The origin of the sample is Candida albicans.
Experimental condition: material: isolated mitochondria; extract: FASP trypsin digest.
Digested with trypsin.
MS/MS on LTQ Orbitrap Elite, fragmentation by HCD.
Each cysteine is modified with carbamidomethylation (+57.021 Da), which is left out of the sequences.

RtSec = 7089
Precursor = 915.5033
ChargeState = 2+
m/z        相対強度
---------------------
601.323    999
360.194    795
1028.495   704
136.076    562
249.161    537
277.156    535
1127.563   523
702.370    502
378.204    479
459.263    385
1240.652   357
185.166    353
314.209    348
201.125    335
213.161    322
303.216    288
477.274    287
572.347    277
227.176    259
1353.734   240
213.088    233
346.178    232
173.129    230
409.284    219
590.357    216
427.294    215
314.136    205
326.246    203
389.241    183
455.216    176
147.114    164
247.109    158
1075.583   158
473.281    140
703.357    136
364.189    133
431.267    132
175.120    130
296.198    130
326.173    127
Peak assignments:
m/z 136.076: Y immonium
m/z 147.114: y1+
m/z 173.129: internal TV-CO
m/z 185.166: internal VL-CO
m/z 201.125: internal TV
m/z 213.088: internal PD
m/z 213.161: internal VL
m/z 227.176: internal LL
m/z 249.161: a2+
m/z 277.156: b2+
m/z 296.198: internal TVL-H2O
m/z 314.136: internal PDT
m/z 314.209: internal TVL
m/z 326.173: internal PDL
m/z 326.246: internal VLL
m/z 346.178: internal YTV-H2O
m/z 360.194: b3-H2O+
m/z 364.189: internal YTV
m/z 378.204: b3+
m/z 389.241: y3+
m/z 427.294: internal TVLL
m/z 455.216: internal PDLE
m/z 459.263: b4-H2O+
m/z 477.274: b4+
m/z 572.347: b5-H2O+
m/z 590.357: b5+
m/z 601.323: y5+
m/z 702.370: y6+
m/z 1028.495: y9+
m/z 1127.563: y10+
m/z 1240.652: y11+
m/z 1353.734: y12+
Candidate peptides:
1) LYTVLLVNPDTPDLEK (confidence 99%)
Modified residues: none
Molecular formula: C84H136N18O27
Matched intensity: 89%
Bonds covered: 10 of 15
Source protein: Large ribosomal subunit protein mL38 (CAALFM_C203560CA, Q5AHD3)
Location: 236-251
Measured neutral mass: 1828.992 Da